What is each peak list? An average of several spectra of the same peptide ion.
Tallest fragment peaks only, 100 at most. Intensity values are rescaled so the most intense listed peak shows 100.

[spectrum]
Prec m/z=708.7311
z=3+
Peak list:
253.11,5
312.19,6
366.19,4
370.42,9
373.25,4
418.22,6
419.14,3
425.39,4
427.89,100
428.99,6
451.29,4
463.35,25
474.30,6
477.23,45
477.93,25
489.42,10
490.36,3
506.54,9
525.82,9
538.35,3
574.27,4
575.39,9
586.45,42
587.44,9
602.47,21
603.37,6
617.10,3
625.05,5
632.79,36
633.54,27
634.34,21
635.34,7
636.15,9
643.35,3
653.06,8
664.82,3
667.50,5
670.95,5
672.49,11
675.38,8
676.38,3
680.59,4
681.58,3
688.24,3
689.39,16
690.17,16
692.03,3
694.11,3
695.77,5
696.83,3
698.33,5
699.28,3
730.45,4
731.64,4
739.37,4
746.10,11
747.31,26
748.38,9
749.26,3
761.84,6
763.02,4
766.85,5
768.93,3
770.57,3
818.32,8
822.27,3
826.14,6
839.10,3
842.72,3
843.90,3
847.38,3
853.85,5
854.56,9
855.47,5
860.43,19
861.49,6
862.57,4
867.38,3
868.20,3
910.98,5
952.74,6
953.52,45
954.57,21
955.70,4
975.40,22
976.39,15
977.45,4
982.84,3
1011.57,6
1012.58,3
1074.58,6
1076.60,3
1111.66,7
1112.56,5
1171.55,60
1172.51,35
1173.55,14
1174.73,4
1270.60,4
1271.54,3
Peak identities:
* 370.42 = b4 2+
* 373.25 = y3
* 418.22 = b1
* 427.89 = b5 2+
* 474.30 = y4
* 477.23 = b6 2+
* 489.42 = b2
* 490.36 = b2 isotope
* 525.82 = b7 2+
* 575.39 = b8 2+
* 586.45 = y10 2+
* 602.47 = b3
* 603.37 = b3 isotope
* 632.79 = b9 2+
* 636.15 = y11 2+
* 689.39 = b10 2+
* 739.37 = b4
* 746.10 = b11 2+
* 747.31 = y6
* 748.38 = y6 isotope
* 761.84 = y13 2+
* 818.32 = y14 2+
* 854.56 = b5
* 855.47 = b5 isotope
* 860.43 = y7
* 861.49 = y7 isotope
* 953.52 = b6
* 954.57 = b6 isotope
* 975.40 = y8 or b15 2+
* 1074.58 = y9
* 1171.55 = y10
* 1172.51 = y10 isotope
* 1270.60 = y11
* 1271.54 = y11 isotope
Leading candidate: (itraq8)-LAIHDVPVDIIC(cam)TPTR
Certainty: 0.99
Not ruled out: -
Share of listed intensity explained: 61% | Backbone bonds with an ion: 13 of 15 | Protein: 5-formyltetrahydrofolate cyclo-ligase-like protein COG0212 (COG0212, Q9SRE0) | Protein positions: 277-292 | Organism: Arabidopsis thaliana

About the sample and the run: Sample: Arabidopsis thaliana. Ions fragmented via CID. Fragments were measured at unit resolution, so match them within 0.5 m/z.